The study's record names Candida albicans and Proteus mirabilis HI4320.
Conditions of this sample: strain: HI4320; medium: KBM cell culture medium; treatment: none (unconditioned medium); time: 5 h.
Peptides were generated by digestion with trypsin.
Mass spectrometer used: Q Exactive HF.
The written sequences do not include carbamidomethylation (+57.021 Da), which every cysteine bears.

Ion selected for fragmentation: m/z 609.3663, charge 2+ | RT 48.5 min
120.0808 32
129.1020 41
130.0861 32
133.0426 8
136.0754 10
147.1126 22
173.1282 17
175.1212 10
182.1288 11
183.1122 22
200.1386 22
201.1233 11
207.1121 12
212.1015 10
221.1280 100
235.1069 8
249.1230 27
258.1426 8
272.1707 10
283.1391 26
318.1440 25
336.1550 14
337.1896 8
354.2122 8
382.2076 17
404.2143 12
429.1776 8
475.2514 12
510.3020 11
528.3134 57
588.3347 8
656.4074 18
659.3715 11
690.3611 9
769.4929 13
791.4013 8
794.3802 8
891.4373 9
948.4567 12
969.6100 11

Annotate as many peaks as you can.
ion	m/z
y(1) +K	147.1126
y(5)	528.3134
y(6) +K	656.4074
y(7) +I	769.4929
y(9) +SI	969.6100
b(2) +TF	249.1230
b(3) +S	336.1550
y(1)-H2O	129.1020
y(1)-NH3	130.0861
b(3)-H2O	318.1440
a(2)	221.1280
internal-SI-CO	173.1282
internal-SI-H2O	183.1122
internal-SI	201.1233
internal-FS-CO	207.1121
internal-PN	212.1015
internal-FS	235.1069
internal-PNA	283.1391
internal-PNAV	382.2076
Imm-F	120.0808

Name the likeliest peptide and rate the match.
1. TFSIIKPNAVK (confident)

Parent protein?
Nucleoside diphosphate kinase (ndk, B4EZT7, Proteus mirabilis), residues 6 to 16.

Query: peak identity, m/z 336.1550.
You are looking at b(3) at m/z 336.1550, which corresponds to the first 3 residues (TFS), charge 1+.

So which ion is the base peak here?
The annotation at m/z 221.1280 is a(2), which stands for the first 2 residues (TF), charge 1+, minus CO.